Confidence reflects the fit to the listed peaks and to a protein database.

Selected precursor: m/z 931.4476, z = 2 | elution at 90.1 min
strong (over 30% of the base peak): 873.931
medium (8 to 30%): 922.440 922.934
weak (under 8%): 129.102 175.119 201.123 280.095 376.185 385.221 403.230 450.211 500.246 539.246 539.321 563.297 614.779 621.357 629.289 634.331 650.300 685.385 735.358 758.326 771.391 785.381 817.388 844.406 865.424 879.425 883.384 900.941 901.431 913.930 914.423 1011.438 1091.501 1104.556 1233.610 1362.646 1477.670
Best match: DIRDEEGYLHALGMSR
Probability: 99%
Modified residues: none | Calculated monoisotopic mass: 1860.8788 Da | Cleavages seen: 12 of 15 | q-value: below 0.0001 | Protein match: Band 7 domain-containing protein (NEMVEDRAFT_v1g160746, A7RMZ4) | Organism: Nematostella vectensis | Observed mass: 1860.881 Da | Residues whose order the peaks leave open: G7-L9, M14-S15
Fragment assignments: 175.119 is y1 | 201.123 is a2 | 385.221 is b3 | 450.211 is y4 | 500.246 is b4 | 563.297 is y5 | 614.779 is b10++ | 629.289 is b5 | 634.331 is y6 | 650.300 is b11++ | 735.358 is b13++ | 758.326 is b6 | 771.391 is y7 | 817.388 is y14++ | 865.424 is y15-NH3++ | 873.931 is y15++ | 922.440 is parent-H2O++ | 922.934 is parent-NH3++ | 1091.501 is b9 | 1104.556 is y10 | 1233.610 is y11 | 1362.646 is y12 | 1477.670 is y13

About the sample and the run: Organism: Nematostella vectensis. Peptides were generated by digestion with trypsin. Run on Q Exactive, fragmented with HCD.